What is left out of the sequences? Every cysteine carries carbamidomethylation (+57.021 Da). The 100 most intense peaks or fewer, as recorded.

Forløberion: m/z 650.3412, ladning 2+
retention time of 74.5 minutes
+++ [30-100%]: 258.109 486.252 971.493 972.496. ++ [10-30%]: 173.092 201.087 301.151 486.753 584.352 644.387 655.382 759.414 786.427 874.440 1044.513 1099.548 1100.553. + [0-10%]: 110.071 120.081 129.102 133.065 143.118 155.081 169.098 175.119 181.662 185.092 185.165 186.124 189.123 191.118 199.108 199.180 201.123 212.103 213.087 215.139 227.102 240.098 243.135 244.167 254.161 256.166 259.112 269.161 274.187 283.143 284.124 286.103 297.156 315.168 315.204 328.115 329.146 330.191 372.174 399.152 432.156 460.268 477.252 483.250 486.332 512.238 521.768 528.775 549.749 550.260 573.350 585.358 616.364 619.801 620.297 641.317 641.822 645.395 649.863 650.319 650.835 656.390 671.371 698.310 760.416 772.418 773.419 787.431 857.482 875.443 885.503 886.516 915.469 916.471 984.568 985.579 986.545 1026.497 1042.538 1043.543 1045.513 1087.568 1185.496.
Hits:
* AAIEEMAPQLAR, 90%
Modified residues: none
Elemental formula: C55H94N16O18S
Monoisotopic mass: 1298.6653 Da
Bond coverage: 6 of 11
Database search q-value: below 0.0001
From protein: Probable poly(A) polymerase PcnA (Polynucleotide adenylyltransferase) (NTP polymerase) (RNA adenylating enzyme) (Poly(A) polymerase) (pcnA, L7N672)
Location: 202-213
Organism: Mycobacterium tuberculosis
Observed mass: 1298.668 Da
Fragment matches:
  175.119 y(1)
  256.166 b(3)
  584.352 y(5)
  585.358 y(5) M+1
  641.822 prec-NH3(2+)
  655.382 y(6)
  656.390 y(6) M+1
  698.310 b(7)-H2O
  786.427 y(7)
  787.431 y(7) M+1
  915.469 y(8)
  916.471 y(8) M+1
  1026.497 y(9)-H2O
  1044.513 y(9)
  1045.513 y(9) M+1
Probable co-eluting peptide: AEGAPDDALWVR, 2+, precursor 650.32. Ions: b(2) 201.087, b(3) 258.109, y(2) 274.187, b(4) 329.146, y(3) 460.268, y(4) 573.350, y(5) 644.387, y(6) 759.414, y(7) 874.440, y(8) 971.493, y(9) 1042.538, y(10) 1099.548

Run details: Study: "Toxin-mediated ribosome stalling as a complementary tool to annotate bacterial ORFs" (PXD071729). Source organism: Mycobacterium tuberculosis H37Rv. Protease: trypsin. MS used: Orbitrap Eclipse.